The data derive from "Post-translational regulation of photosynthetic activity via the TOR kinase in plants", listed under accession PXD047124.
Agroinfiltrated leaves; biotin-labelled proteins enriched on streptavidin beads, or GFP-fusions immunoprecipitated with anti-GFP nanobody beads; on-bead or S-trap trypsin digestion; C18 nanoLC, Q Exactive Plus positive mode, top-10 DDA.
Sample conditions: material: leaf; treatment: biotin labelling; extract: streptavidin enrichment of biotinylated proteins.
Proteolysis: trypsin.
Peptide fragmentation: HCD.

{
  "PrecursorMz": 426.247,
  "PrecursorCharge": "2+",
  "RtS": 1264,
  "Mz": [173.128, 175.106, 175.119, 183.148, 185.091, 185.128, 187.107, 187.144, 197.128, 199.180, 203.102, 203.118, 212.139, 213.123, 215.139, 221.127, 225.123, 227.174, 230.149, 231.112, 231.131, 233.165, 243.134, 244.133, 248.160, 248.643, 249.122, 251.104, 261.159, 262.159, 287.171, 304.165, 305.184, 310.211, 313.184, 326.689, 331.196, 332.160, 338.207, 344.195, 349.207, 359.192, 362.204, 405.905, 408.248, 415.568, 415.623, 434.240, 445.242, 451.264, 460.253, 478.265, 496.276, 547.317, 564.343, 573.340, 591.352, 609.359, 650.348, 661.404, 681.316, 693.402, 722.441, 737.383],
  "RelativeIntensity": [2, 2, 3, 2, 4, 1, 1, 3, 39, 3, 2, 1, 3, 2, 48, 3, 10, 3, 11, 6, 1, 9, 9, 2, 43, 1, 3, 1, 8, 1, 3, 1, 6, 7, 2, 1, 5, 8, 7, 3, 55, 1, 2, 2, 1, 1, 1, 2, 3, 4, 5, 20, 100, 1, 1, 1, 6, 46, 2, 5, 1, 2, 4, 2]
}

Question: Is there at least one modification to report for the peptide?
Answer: No, there is none to report.

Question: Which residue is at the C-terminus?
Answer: K, that is, lysine.

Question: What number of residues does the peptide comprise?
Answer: The peptide is 7 residues long.

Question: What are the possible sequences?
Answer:
- ELIFTTK: firm

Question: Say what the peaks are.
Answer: 175.106 -> int(TT-CO) | 185.091 -> int(TT-H2O) | 199.180 -> int(LI-CO) | 203.102 -> int(TT) | 215.139 -> a2 | 221.127 -> int(FT-CO) | 225.123 -> b2-H2O | 227.174 -> int(LI) | 230.149 -> y2-H2O | 231.112 -> int(FT-H2O) | 231.131 -> y2-NH3 | 233.165 -> int(IF-CO) | 243.134 -> b2 | 248.160 -> y2 | 248.643 -> y4^2 | 249.122 -> int(FT) | 261.159 -> int(IF) | 305.184 -> y5^2 | 331.196 -> y3-H2O | 338.207 -> b3-H2O | 344.195 -> int(IFT-H2O) | 349.207 -> y3 | 362.204 -> int(IFT) | 478.265 -> y4-H2O | 496.276 -> y4 | 591.352 -> y5-H2O | 609.359 -> y5 | 722.441 -> y6